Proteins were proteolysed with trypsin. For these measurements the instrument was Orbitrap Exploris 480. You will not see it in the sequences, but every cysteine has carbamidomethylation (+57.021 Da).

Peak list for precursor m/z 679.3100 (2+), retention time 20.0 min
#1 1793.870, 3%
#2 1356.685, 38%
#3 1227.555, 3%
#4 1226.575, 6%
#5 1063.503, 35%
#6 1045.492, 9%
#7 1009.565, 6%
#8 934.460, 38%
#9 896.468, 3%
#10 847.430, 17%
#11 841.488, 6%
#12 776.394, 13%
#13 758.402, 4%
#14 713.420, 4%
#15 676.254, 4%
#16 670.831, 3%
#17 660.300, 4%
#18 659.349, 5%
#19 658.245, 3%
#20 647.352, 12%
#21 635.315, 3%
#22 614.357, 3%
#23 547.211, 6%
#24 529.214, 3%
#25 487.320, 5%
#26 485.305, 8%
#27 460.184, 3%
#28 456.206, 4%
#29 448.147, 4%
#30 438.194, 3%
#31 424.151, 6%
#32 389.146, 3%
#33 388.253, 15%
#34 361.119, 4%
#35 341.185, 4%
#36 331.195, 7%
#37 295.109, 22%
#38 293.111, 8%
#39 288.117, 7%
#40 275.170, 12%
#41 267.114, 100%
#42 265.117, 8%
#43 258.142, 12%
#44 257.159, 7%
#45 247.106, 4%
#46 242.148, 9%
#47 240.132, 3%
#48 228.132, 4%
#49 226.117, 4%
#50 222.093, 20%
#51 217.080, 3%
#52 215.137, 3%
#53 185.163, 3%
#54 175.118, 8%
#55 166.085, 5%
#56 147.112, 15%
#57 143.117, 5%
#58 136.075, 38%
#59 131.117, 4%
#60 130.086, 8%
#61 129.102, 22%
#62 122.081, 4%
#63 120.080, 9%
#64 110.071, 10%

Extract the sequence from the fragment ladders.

Neutral mass 1356.605 Da (precursor m/z 679.3100, 2+).

The y ions, taken from the C-terminus, build up from water plus a proton (19.018):
y1 147.112: +128.094 = K
y2 275.170: +128.058 = Q
y3 388.253: +113.083 = L/I
y4 487.320: +99.067 = V
y5 647.352: +160.032 = C(+57.02)
y6 776.394: +129.042 = E
y7 847.430: +71.036 = A
y8 934.460: +87.030 = S
y9 1063.503: +129.043 = E
y10 1226.575: +163.072 = Y
From the last y ion to the whole peptide (MH+): 131.04 = M

In the b series, reading runs from the N-terminus and begins at a proton (1.007):
b2 295.109: +294.102 = a gap consistent with F + M(+15.99), or M + Y
b3 424.151: +129.042 = E

Answer: the peptide is MYESAECVIQK, with calculated mass 1356.605 Da. Telling L from I takes more than these masses.

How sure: 99%
Matched peaks:
147.11	y1
275.17	y2
388.25	y3
487.32	y4
647.35	y5
776.39	y6
847.43	y7
934.46	y8
1063.50	y9
1226.58	y10
295.11	b2
424.15	b3
129.10	y1-H2O
130.09	y1-NH3
257.16	y2-H2O
258.14	y2-NH3
1045.49	y9-H2O
267.11	a2
217.08	int ES
242.15	int IQ
265.12	int YE-CO
288.12	int ESA
293.11	int YE
389.15	int ECV
448.15	int SAEC
460.18	int AECV
136.08	immonium Y